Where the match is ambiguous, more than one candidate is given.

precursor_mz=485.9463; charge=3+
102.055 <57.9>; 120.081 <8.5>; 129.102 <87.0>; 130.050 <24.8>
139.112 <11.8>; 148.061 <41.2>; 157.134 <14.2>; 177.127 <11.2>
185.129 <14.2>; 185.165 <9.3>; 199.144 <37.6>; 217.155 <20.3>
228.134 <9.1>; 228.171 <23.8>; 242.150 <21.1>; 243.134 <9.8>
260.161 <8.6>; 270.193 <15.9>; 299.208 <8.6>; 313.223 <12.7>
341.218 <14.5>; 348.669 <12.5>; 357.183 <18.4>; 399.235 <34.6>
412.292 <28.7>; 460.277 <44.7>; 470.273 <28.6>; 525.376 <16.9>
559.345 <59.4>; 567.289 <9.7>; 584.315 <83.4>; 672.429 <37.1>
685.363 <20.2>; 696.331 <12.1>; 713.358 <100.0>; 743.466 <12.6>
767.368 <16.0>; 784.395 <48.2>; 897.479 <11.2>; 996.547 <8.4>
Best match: RIEANEALVKALE (secure, 99%)
Formula: C63H110N18O21; Precursor mass error: +5.3 ppm; Share of listed intensity explained: 76%; Cleavages seen: 9 of 12; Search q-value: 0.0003; Organism: Mus musculus; Observed mass: 1454.817 Da
Annotation:
| m/z | ion |
|---|---|
| 713.358 | b6+ |
| 584.315 | b5+ |
| 559.345 | y5+ |
| 102.055 | immonium E |
| 784.395 | b7+ |
| 460.277 | y4+ |
| 148.061 | y1+ |
| 672.429 | y6+ |
| 399.235 | b3+ |
| 412.292 | internal ALVK |
| 470.273 | b4+ |
| 130.050 | y1-H2O+ |
| 228.171 | internal VK |
| 685.363 | a6+ |
| 357.183 | b6++ |
| 767.368 | b7-NH3+ |
| 270.193 | b2+ |
| 157.134 | internal AL-CO |
| 185.129 | internal AL |
| 313.223 | internal KAL |
| 743.466 | y7+ |
| 348.669 | b6-NH3++ |
| 696.331 | b6-NH3+ |
| 897.479 | b8+ |
| 243.134 | y2-H2O+ |
| 567.289 | b5-NH3+ |
| 299.208 | internal VKA |
| 996.547 | b9+ |

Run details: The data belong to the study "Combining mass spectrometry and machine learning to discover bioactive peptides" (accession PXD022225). The biological material was derived from Mus musculus. Recorded for this sample: material: brain; strain: C57BL/KS; genotype: Lepr db/+; health: lean control; time: age 15 weeks. The workflow contained no protease digestion step. Spectra were acquired by HCD fragmentation.